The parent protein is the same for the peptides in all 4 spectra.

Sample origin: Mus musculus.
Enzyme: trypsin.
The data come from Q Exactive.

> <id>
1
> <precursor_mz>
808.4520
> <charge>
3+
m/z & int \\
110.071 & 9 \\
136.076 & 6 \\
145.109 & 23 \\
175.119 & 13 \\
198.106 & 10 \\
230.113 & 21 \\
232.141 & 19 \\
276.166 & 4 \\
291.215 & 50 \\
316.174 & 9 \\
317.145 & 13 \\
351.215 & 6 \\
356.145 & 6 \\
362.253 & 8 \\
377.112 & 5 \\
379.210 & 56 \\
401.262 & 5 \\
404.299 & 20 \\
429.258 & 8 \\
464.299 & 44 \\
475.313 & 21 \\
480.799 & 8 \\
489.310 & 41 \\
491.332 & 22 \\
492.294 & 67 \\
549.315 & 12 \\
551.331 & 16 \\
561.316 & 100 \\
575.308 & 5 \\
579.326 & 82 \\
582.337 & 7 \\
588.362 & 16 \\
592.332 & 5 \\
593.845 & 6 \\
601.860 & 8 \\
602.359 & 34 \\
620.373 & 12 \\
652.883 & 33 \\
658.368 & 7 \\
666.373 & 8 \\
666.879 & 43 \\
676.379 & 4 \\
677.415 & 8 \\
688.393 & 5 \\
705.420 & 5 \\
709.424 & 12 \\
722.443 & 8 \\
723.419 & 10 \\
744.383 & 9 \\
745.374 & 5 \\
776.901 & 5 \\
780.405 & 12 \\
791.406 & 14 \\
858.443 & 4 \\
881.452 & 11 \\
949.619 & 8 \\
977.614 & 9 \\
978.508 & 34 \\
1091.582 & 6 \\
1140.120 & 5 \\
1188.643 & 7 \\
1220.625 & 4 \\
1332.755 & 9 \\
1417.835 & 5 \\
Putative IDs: {"[iTRAQ4plex]-RYAGLK[iTRAQ4plex]PEELPTC[Carbamidomethyl]ESLK[iTRAQ4plex]": 0.99}
Assigned peaks: 291.215 y1, 404.299 y2, 491.332 y3, 620.373 y4, 780.405 y5, 881.452 y6, 978.508 y7, 1091.582 y8, 1220.625 y9, 592.332 b4, 705.420 b5, 977.614 b6, 489.310 b6++, 602.359 b8++, 1332.755 b9, 666.879 b9++, 723.419 b10++, 575.308 b4-NH3, 688.393 b5-NH3, 480.799 b6-NH3++, 593.845 b8-NH3++, 658.368 b9-NH3++, 949.619 a6, 356.145 internal-PEE, 377.112 internal-C[Carbamidomethyl]ES, 136.076 Imm-Y, 145.109 intact tag

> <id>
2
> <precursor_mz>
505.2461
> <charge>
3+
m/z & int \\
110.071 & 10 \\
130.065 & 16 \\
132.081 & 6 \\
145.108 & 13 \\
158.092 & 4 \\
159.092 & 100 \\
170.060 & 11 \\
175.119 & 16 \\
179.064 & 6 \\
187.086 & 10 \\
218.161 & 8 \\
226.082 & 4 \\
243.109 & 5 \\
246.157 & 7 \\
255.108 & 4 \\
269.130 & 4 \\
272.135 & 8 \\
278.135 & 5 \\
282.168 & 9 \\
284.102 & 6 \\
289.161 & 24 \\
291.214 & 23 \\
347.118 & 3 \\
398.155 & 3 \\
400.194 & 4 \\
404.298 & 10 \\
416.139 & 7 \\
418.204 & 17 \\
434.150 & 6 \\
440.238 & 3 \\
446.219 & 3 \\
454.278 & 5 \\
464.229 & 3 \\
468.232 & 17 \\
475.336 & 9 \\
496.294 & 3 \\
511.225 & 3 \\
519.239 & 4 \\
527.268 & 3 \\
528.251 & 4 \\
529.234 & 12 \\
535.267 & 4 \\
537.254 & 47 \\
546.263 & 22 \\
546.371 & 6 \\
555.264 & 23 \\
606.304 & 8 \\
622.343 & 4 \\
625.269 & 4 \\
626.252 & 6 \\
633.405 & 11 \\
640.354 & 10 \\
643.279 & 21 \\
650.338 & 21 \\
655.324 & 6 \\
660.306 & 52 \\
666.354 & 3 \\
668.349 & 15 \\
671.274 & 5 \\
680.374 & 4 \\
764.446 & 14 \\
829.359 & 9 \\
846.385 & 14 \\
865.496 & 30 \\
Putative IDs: {"[iTRAQ4plex]-HGESLWNQENR": 0.99}
Assigned peaks: 175.119 y1, 289.161 y2, 418.204 y3, 546.263 y4, 660.306 y5, 846.385 y6, 282.168 b1, 468.232 b3, 555.264 b4, 278.135 b4++, 668.349 b5, 158.092 y1-NH3, 272.135 y2-NH3, 400.194 y3-H2O, 528.251 y4-H2O, 529.234 y4-NH3, 643.279 y5-NH3, 829.359 y6-NH3, 537.254 b4-H2O, 269.130 b4-H2O++, 650.338 b5-H2O, 440.238 a3, 527.268 a4, 640.354 a5, 243.109 internal-NQ, 110.071 Imm-H, 159.092 Imm-W, 145.108 intact tag

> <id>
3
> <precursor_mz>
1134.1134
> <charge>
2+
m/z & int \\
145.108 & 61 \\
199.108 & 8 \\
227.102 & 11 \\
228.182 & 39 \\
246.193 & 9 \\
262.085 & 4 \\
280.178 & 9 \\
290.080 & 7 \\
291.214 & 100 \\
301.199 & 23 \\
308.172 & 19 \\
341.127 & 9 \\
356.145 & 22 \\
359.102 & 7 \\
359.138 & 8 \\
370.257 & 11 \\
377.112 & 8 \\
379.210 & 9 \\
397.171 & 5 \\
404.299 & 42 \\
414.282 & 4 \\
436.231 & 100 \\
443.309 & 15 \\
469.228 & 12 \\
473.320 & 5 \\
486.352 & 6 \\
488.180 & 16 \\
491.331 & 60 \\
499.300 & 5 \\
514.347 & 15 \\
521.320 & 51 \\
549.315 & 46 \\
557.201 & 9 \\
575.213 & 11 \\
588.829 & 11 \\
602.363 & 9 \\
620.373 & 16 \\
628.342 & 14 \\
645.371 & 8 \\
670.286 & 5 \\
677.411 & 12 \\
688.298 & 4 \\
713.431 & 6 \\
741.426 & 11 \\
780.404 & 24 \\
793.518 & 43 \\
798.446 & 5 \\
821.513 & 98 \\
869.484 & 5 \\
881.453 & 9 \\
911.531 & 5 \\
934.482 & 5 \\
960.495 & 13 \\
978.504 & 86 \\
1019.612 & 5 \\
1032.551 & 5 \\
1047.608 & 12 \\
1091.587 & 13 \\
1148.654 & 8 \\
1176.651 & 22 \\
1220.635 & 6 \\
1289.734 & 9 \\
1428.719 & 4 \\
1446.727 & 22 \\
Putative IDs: {"[iTRAQ4plex]-YAGLK[iTRAQ4plex]PEELPTC[Carbamidomethyl]ESLK[iTRAQ4plex]": 0.99}
Assigned peaks: 291.214 y1, 404.299 y2, 491.331 y3, 620.373 y4, 780.404 y5, 881.453 y6, 978.504 y7, 1091.587 y8, 1220.635 y9, 1446.727 y11, 308.172 b1, 379.210 b2, 436.231 b3, 549.315 b4, 821.513 b5, 1047.608 b7, 1176.651 b8, 588.829 b8++, 1289.734 b9, 645.371 b9++, 473.320 y3-H2O, 602.363 y4-H2O, 960.495 y7-H2O, 1428.719 y11-H2O, 280.178 a1, 521.320 a4, 793.518 a5, 1019.612 a7, 1148.654 a8, 199.108 internal-PT, 227.102 internal-PE, 262.085 internal-TC[Carbamidomethyl], 290.080 internal-C[Carbamidomethyl]E, 341.127 internal-PTC[Carbamidomethyl]-H2O, 356.145 internal-PEE, 359.102 internal-C[Carbamidomethyl]ES-H2O, 359.138 internal-PTC[Carbamidomethyl], 370.257 internal-K[iTRAQ4plex]P, 377.112 internal-C[Carbamidomethyl]ES, 443.309 internal-GLK[iTRAQ4plex], 469.228 internal-PEEL, 488.180 internal-PTC[Carbamidomethyl]E, 499.300 internal-K[iTRAQ4plex]PE, 514.347 internal-AGLK[iTRAQ4plex], 575.213 internal-PTC[Carbamidomethyl]ES, 628.342 internal-K[iTRAQ4plex]PEE, 688.298 internal-PTC[Carbamidomethyl]ESL, 145.108 intact tag

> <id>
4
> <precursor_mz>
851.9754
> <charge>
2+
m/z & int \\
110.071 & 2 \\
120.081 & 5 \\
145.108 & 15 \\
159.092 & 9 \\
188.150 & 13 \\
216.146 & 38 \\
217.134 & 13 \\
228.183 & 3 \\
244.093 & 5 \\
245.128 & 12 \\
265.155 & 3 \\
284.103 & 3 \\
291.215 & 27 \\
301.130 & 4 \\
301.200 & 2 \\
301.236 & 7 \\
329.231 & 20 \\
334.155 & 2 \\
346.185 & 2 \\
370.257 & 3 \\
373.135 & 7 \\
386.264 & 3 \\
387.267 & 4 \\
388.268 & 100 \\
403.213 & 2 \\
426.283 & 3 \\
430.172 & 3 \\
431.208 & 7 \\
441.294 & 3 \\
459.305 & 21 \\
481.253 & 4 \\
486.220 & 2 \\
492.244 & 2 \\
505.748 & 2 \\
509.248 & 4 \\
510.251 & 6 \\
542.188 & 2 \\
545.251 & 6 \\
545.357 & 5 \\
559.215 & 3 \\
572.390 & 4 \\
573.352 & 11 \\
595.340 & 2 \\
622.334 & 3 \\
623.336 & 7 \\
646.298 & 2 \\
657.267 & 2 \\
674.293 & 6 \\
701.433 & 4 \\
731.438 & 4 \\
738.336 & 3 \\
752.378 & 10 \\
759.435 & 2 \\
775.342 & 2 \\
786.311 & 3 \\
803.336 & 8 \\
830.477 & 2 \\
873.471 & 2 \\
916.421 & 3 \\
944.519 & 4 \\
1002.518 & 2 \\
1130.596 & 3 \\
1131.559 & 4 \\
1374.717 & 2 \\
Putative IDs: {"[iTRAQ4plex]-ALPFWNEEIAPK[iTRAQ4plex]": 0.99}
Assigned peaks: 291.215 y1, 388.268 y2, 459.305 y3, 572.390 y4, 701.433 y5, 830.477 y6, 944.519 y7, 1130.596 y8, 1374.717 y10, 216.146 b1, 329.231 b2, 426.283 b3, 573.352 b4, 759.435 b5, 873.471 b6, 1002.518 b7, 1131.559 b8, 370.257 y2-H2O, 441.294 y3-H2O, 188.150 a1, 301.236 a2, 545.357 a4, 731.438 a5, 217.134 internal-PF-CO, 244.093 internal-NE, 245.128 internal-PF, 301.130 internal-WN, 334.155 internal-FW, 373.135 internal-NEE, 430.172 internal-WNE, 431.208 internal-PFW, 486.220 internal-NEEI, 545.251 internal-PFWN, 559.215 internal-WNEE, 674.293 internal-PFWNE, 803.336 internal-PFWNEE, 120.081 Imm-F, 159.092 Imm-W, 145.108 intact tag

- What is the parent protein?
  Phosphoglycerate mutase 2 (Pgam2, O70250).

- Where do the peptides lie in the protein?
  HGESLWNQENR (11-21), RYAGLKPEELPTCESLK (141-157), YAGLKPEELPTCESLK (142-157), ALPFWNEEIAPK (163-174).

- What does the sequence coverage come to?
  The sequence coverage is 40 of 253 residues, equal to 16%.